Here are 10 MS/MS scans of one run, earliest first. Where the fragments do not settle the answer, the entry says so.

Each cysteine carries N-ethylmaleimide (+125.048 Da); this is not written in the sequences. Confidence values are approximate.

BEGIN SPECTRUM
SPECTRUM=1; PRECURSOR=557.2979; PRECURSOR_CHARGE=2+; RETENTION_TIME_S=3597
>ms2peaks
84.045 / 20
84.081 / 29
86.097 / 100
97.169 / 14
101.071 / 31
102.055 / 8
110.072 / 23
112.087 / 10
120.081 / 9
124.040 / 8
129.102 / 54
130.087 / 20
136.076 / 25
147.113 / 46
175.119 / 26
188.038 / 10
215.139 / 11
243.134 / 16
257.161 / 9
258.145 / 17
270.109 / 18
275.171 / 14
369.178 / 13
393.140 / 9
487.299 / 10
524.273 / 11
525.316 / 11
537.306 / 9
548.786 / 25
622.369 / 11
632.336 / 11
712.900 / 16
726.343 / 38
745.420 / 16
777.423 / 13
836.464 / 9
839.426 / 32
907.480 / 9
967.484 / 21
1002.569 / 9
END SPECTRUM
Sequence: [+26.0157]-ALRDDEIQK - 0.75
Matched peaks: 84.045 (imm E-H2O) | 84.081 (imm K-NH3) | 86.097 (imm L/I) | 101.071 (imm Q) | 102.055 (imm E) | 112.087 (imm R-NH3) | 129.102 (y1-H2O) | 130.087 (y1-NH3) | 147.113 (y1) | 215.139 (int. EI-CO) | 243.134 (int. EI) | 257.161 (y2-H2O) | 258.145 (y2-NH3) | 275.171 (y2) | 548.786 (parent-NH3++) | 726.343 (b6) | 839.426 (b7) | 967.484 (b8)

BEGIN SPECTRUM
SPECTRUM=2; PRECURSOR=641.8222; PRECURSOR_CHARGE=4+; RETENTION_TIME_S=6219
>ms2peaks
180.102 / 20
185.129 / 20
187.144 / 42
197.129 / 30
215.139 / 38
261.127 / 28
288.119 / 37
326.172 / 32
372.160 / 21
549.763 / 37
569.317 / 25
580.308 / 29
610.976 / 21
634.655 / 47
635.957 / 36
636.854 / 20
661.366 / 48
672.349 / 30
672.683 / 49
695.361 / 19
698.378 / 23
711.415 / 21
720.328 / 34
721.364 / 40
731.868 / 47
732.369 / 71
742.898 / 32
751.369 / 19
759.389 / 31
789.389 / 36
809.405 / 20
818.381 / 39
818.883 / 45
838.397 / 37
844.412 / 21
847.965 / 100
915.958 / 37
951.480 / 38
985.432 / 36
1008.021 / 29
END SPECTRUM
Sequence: SAELM[+15.9949]LANVEEHAKEDHLERPK at M+2 - 0.90
Matched peaks: 288.119 (b3) | 610.976 (y15+++) | 634.655 (y16+++) | 672.349 (y17+++) | 672.683 (y17+++ 13C) | 721.364 (y18+++) | 809.405 (y13++) | 915.958 (y15++) | 951.480 (y16++) | 1008.021 (y17++)

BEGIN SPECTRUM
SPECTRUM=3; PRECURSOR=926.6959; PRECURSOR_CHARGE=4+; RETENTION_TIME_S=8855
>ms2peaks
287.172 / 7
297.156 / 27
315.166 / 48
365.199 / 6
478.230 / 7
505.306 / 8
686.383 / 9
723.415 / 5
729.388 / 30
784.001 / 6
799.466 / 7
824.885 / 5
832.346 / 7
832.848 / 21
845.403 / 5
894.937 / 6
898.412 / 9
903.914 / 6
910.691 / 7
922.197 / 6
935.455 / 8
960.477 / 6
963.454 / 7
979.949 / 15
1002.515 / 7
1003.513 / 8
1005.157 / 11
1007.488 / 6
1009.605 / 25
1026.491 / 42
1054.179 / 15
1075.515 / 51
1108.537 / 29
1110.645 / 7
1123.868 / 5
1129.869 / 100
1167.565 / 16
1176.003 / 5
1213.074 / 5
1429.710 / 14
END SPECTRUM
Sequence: NSIYFGTDLTESQREYRPDGPALQSM[+15.9949]PSEQIR at M+2 - 0.85
Matched peaks: 287.172 (a3) | 297.156 (b3-H2O) | 315.166 (b3) | 365.199 (y6++) | 478.230 (b4) | 729.388 (y6) | 935.455 (y24+++) | 963.454 (y8) | 1007.488 (y26+++) | 1026.491 (y27+++) | 1075.515 (y28+++) | 1129.869 (y29+++) | 1167.565 (y30+++) | 1429.710 (y13)

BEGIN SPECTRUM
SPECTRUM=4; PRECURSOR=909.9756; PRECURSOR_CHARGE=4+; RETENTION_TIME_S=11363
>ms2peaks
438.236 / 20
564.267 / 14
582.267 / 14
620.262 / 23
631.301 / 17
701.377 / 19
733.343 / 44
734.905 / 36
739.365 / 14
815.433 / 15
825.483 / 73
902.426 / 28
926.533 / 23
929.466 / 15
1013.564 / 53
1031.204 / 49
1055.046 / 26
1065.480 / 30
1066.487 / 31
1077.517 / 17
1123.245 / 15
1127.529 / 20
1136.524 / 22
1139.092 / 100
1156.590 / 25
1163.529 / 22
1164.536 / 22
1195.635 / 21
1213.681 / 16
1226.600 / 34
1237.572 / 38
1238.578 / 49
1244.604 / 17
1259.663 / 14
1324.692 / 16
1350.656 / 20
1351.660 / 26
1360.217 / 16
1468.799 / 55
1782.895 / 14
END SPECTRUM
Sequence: VAVSSTPEFSIQLPAPTKPSVWSSSDTYAEVVKK at M+1 - 0.60
Matched peaks: 1031.204 (y28+++) | 1055.046 (y19++) | 1139.092 (y21++) | 1195.635 (y22++) | 1259.663 (y23++) | 1782.895 (y16)

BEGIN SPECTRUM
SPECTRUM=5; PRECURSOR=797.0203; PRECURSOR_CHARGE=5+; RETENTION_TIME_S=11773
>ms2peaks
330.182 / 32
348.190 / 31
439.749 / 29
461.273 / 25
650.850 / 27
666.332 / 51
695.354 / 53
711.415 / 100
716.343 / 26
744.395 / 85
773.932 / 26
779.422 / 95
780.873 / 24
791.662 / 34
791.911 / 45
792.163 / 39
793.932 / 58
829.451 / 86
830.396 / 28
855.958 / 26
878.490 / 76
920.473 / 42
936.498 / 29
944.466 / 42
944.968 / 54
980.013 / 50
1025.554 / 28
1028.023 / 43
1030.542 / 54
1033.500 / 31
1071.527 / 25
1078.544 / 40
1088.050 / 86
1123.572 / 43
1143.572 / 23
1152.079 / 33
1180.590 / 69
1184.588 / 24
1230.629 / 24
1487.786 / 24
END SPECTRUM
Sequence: IFSLPIKYEASSIAVNADTSDVAVGGDDQKLHIYTLK at M+2 - 0.90
Matched peaks: 330.182 (b3-H2O) | 348.190 (b3) | 461.273 (b4) | 744.395 (y13++) | 793.932 (y14++) | 829.451 (y15++) | 936.498 (y17++) | 980.013 (y18++) | 1030.542 (y19++) | 1088.050 (y20++) | 1123.572 (y21++) | 1180.590 (y22++) | 1487.786 (y13)

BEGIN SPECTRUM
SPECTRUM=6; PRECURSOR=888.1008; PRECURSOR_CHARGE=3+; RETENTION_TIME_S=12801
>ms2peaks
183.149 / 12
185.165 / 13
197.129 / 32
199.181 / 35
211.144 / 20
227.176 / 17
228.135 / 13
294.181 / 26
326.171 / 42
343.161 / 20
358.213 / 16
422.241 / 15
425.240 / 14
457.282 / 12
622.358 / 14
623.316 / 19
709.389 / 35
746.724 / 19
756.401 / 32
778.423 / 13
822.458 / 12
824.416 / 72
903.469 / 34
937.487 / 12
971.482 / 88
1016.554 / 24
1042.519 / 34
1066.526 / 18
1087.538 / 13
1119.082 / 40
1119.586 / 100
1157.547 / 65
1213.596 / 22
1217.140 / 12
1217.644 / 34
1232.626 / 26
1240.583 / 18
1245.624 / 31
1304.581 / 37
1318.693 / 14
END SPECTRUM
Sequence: DPLVFDVNDPM[+15.9949]HLDFIYAAANLR - 0.40
Matched peaks: 326.171 (b3) | 425.240 (b4) | 778.423 (y7) | 824.416 (y14++)

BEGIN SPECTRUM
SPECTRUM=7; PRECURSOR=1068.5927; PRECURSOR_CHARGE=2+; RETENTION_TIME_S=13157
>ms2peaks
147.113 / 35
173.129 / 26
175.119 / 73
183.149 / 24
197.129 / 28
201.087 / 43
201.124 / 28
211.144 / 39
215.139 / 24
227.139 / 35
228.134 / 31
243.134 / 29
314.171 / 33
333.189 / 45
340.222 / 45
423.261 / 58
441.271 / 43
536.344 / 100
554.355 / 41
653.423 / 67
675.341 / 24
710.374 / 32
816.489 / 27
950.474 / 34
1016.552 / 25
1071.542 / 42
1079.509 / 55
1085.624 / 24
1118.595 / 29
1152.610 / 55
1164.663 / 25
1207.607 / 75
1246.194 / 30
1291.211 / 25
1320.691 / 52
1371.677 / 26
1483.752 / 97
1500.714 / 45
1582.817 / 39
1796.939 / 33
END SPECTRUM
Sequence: [+42.0106]-LAITLVYLKEFQGAVDSAR - 0.90
Matched peaks: 175.119 (y1) | 197.129 (int. IT-H2O) | 215.139 (int. IT) | 227.139 (b2) | 228.134 (int. GAV) | 333.189 (y3) | 340.222 (b3) | 423.261 (b4-H2O) | 441.271 (b4) | 536.344 (b5-H2O) | 554.355 (b5) | 653.423 (b6) | 675.341 (y7) | 816.489 (b7) | 950.474 (y9) | 1079.509 (y10) | 1207.607 (y11) | 1320.691 (y12) | 1483.752 (y13) | 1582.817 (y14) | 1796.939 (y16)

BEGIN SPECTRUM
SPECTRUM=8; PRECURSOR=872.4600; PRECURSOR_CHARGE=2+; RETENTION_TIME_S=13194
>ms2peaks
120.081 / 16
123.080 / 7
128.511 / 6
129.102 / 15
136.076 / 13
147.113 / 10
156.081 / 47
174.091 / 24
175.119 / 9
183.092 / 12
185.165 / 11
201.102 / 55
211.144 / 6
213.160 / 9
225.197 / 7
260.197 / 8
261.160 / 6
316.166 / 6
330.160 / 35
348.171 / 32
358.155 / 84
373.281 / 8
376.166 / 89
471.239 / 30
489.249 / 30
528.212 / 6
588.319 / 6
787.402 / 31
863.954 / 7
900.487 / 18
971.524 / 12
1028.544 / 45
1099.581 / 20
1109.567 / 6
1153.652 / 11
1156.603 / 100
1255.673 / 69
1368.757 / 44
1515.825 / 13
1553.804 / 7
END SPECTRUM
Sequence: [+42.0106]-WFIVGAGAIGCELLK - 0.75
Matched peaks: 120.081 (imm F) | 129.102 (y1-H2O) | 147.113 (y1) | 185.165 (int. IV-CO) | 201.102 (a1) | 213.160 (int. IV) | 260.197 (y2) | 261.160 (int. FI) | 348.171 (a2) | 358.155 (b2-H2O) | 373.281 (y3) | 376.166 (b2) | 471.239 (b3-H2O) | 489.249 (b3) | 528.212 (int. IGCE) | 588.319 (b4) | 787.402 (y6) | 863.954 (parent-NH3++) | 900.487 (y7) | 971.524 (y8) | 1028.544 (y9) | 1099.581 (y10) | 1156.603 (y11) | 1255.673 (y12) | 1368.757 (y13) | 1515.825 (y14)

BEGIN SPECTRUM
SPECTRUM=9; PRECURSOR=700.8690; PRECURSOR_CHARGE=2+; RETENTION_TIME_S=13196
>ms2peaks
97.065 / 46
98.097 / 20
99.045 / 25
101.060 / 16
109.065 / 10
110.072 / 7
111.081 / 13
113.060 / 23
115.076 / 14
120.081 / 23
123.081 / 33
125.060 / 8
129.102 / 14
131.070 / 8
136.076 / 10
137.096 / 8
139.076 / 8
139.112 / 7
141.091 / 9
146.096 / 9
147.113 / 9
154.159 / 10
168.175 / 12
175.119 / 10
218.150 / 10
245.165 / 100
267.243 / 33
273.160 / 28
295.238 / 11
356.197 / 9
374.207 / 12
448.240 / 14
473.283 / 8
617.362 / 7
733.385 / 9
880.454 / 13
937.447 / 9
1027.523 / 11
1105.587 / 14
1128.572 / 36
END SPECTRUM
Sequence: [+26.0157]-FVTFFWVTEAK - 0.70
Matched peaks: 120.081 (imm F) | 129.102 (y1-H2O) | 146.096 (a1) | 147.113 (y1) | 218.150 (y2) | 245.165 (a2) | 273.160 (b2) | 356.197 (b3-H2O) | 374.207 (b3) | 448.240 (y4) | 733.385 (y6) | 880.454 (y7) | 1027.523 (y8) | 1128.572 (y9)

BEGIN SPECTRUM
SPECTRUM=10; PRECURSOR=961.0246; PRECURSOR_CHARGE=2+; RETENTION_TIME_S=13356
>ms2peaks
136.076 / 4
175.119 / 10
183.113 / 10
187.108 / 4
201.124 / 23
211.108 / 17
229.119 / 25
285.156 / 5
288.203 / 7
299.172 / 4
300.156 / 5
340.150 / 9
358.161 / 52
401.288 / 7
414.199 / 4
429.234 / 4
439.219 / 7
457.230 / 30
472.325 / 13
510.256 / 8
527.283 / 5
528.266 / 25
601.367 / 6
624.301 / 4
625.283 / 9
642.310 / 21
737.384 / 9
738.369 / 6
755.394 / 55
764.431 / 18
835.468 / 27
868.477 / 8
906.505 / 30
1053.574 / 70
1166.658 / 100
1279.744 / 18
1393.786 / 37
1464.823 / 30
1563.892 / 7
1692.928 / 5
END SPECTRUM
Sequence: [+42.0106]-SVEVANIIFAAYEAIIR - 0.60
Matched peaks: 136.076 (imm Y) | 175.119 (y1) | 201.124 (a2) | 211.108 (b2-H2O) | 229.119 (b2) | 285.156 (int. VAN) | 288.203 (y2) | 299.172 (int. ANI) | 300.156 (int. EVA) | 340.150 (b3-H2O) | 358.161 (b3) | 401.288 (y3) | 414.199 (int. EVAN) | 429.234 (a4) | 439.219 (b4-H2O) | 457.230 (b4) | 472.325 (y4) | 510.256 (b5-H2O) | 528.266 (b5) | 601.367 (y5) | 624.301 (b6-H2O) | 625.283 (b6-NH3) | 642.310 (b6) | 737.384 (b7-H2O) | 738.369 (b7-NH3) | 755.394 (b7) | 764.431 (y6) | 835.468 (y7) | 868.477 (b8) | 906.505 (y8) | 1053.574 (y9) | 1166.658 (y10) | 1279.744 (y11) | 1393.786 (y12) | 1464.823 (y13) | 1563.892 (y14) | 1692.928 (y15)

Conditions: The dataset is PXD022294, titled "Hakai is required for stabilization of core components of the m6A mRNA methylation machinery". Derived from Drosophila melanogaster. Experimental condition: strain: S2R+; material: cells; genotype: control knockdown (lacZ dsRNA). Cleaved with trypsin. Peptides were fragmented with HCD and the spectra were recorded on Q Exactive Plus.